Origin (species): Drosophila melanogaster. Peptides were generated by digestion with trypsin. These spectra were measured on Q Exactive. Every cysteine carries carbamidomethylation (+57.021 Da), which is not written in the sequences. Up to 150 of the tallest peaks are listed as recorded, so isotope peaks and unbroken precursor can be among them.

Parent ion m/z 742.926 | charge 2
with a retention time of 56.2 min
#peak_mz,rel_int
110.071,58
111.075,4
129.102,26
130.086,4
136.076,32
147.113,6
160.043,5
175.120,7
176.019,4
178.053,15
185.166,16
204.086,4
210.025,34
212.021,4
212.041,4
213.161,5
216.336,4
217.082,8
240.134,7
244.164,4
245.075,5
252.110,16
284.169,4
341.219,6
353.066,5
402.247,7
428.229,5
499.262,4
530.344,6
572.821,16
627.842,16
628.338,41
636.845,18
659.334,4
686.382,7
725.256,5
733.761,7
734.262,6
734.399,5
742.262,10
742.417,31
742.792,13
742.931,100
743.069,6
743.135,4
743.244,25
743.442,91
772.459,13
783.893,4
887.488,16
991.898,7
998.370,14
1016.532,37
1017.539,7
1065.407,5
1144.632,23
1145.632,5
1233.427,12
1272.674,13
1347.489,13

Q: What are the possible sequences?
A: LVQKEDELKQVR, confident, 99%

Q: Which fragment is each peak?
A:
y1: 175.120
a2: 185.166
b2: 213.161
int. ED-CO: 217.082
int. ED: 245.075
b3: 341.219
y3: 402.247
y4: 530.344
y9²⁺: 572.821
y10-H2O²⁺: 627.842
y10-NH3²⁺: 628.338
y10²⁺: 636.845
y11²⁺: 686.382
prec-NH3²⁺: 734.399
y6: 772.459
y7: 887.488
y8: 1016.532
y8 isotope: 1017.539
y9: 1144.632
y9 isotope: 1145.632
y10: 1272.674

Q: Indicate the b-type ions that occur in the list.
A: b2 and b3.

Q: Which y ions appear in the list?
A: y1, y3, y4, y6, y7, y8, y9, y10 and y11.

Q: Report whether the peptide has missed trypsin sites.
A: 2, after K4 and K9.